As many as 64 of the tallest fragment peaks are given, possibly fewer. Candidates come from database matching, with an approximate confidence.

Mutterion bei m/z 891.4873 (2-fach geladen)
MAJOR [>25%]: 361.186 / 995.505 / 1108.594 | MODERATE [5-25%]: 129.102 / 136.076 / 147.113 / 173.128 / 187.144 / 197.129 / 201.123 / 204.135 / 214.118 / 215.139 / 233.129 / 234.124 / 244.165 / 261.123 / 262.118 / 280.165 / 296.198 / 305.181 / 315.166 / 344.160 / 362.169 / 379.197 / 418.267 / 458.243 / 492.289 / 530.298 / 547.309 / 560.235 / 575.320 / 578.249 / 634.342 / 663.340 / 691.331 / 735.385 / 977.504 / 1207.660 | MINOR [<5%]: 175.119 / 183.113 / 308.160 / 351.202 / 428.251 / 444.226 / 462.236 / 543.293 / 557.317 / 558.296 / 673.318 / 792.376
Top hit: LTVNFVLPYTSELTGK - firm, 99%
Mods: none | Chemical formula: C83H132N18O25 | Mass error: -0.6 ppm | Bond coverage: 12 of 15 | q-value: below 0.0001 | Protein: ATP synthase subunit delta', mitochondrial (At5g47030, Q96252) | Residues: 73-88 | Neutral mass: 1780.960 Da
Annotation:
  129.102 y1-H2O
  136.076 Y immonium
  147.113 y1
  173.128 int TV-CO
  183.113 int TV-H2O
  187.144 a2
  197.129 b2-H2O
  201.123 int TV
  204.135 y2
  214.118 int VN
  215.139 b2
  233.129 int PY-CO
  234.124 int NF-CO
  261.123 int PY
  262.118 int NF
  296.198 b3-H2O
  305.181 y3
  315.166 int TVN
  344.160 int PYT-H2O
  361.186 int VNF
  362.169 int PYT
  418.267 y4
  428.251 b4
  462.236 int TVNF
  547.309 y5
  558.296 b5-NH3
  575.320 b5
  578.249 int PYTSE
  634.342 y6
  691.331 int PYTSEL
  735.385 y7
  977.504 y9-H2O
  995.505 y9
  1108.594 y10
  1207.660 y11

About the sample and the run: Taxonomy: Arabidopsis thaliana. Sample conditions: strain: Col-0; material: roots; treatment: naphthyl acetic acid; dose: 5 µM; time: 3 days after treatment (17 days growth); medium: 0.3x Murashige and Skoog, 1% sucrose, liquid; extract: anti-GFP co-immunoprecipitation of crosslinked microsomes. Protease: trypsin. Acquired on Q Exactive.